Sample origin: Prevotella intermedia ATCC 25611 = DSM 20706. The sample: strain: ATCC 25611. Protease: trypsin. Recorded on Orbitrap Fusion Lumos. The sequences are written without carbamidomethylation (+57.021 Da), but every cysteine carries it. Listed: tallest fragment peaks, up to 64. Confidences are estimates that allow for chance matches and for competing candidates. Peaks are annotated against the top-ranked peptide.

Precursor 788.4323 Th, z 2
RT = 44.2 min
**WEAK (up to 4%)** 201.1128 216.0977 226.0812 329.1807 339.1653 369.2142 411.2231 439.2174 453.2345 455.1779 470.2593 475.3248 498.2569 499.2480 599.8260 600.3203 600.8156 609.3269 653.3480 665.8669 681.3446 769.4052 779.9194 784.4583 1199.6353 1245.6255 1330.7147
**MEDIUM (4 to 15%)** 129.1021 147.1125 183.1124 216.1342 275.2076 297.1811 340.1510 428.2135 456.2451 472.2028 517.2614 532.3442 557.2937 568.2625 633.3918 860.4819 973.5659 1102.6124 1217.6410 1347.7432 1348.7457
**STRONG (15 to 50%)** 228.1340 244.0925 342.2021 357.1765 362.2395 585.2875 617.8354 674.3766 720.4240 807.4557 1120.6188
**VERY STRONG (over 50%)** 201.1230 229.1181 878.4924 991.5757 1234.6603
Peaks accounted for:
147.1125  y1 +K
275.2076  y2 +K
362.2395  y3 +S
475.3248  y4 +I
532.3442  y5 +G
633.3918  y6 +T
720.4240  y7 +S
807.4557  y8 +S
878.4924  y9 +A
991.5757  y10 +I
1120.6188  y11 +E
1234.6603  y12 +N
617.8354  y12²⁺
1347.7432  y13 +I
674.3766  y13²⁺
229.1181  b2 +DI
342.2021  b3 +I
456.2451  b4 +N
585.2875  b5 +E
769.4052  b7 +IA
129.1021  y1-H2O
860.4819  y9-H2O
973.5659  y10-H2O
1102.6124  y11-H2O
1217.6410  y12-NH3
609.3269  y12-NH3²⁺
1330.7147  y13-NH3
665.8669  y13-NH3²⁺
439.2174  b4-NH3
568.2625  b5-NH3
681.3446  b6-NH3
201.1230  a2
557.2937  a5
779.9194  p-NH3²⁺
216.0977  int NE-CO
216.1342  int SK
226.0812  int NE-H2O
228.1340  int IN
244.0925  int NE
339.1653  int INE-H2O
357.1765  int INE
428.2135  int NEIA
470.2593  int IINE
1348.7457  y13 iso1
First choice: DIINEIASSTGISKK, 99%
Mods: none
Formula: C67H118N18O25
Error: -1.0 ppm
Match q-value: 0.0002
Precursor neutral mass: 1574.850 Da
Specificity: one end was not made by the enzyme
Stretches of unproven order: D1-I2